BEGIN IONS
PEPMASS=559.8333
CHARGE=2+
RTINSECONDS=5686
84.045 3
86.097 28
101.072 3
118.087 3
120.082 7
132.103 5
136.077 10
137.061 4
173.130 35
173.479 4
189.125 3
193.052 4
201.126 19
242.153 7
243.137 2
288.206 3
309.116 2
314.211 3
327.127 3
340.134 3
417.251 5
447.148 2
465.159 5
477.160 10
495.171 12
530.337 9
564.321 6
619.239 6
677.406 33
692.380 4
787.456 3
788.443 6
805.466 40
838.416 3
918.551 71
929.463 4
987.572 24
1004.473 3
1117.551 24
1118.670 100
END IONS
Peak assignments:
132.103 y1 +I
288.206 y2 +R
417.251 y3 +E
530.337 y4 +L
677.406 y5 +F
805.466 y6 +Q
918.551 y7 +I
201.126 b2 +TV
314.211 b3 +I
987.572 b8
787.456 y6-H2O
788.443 y6-NH3
173.130 a2
1118.670 p
242.153 int(IQ)
243.137 int(LE)
84.045 imm(E-H2O)
86.097 imm(L/I)
101.072 imm(Q)
120.082 imm(F)
Rank 1: TVIQFLERI
Match probability: 99%
Share of listed intensity explained: 78%; Bonds covered: 7 of 8; Taxon: Homo sapiens; Neutral mass: 1117.652 Da; Order taken from the database: T1-V2

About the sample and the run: The sample was obtained from Homo sapiens. The sample: run type: fraction series; strain: SK-N-MC expressing HLA-A*02:01; material: cells; health: Ewing sarcoma; treatment: untreated; extract: HLA class I peptides (bb7.2 immunoprecipitation); fraction: 10. Measurement was carried out with no protease digestion. Analysis was carried out on Orbitrap Fusion.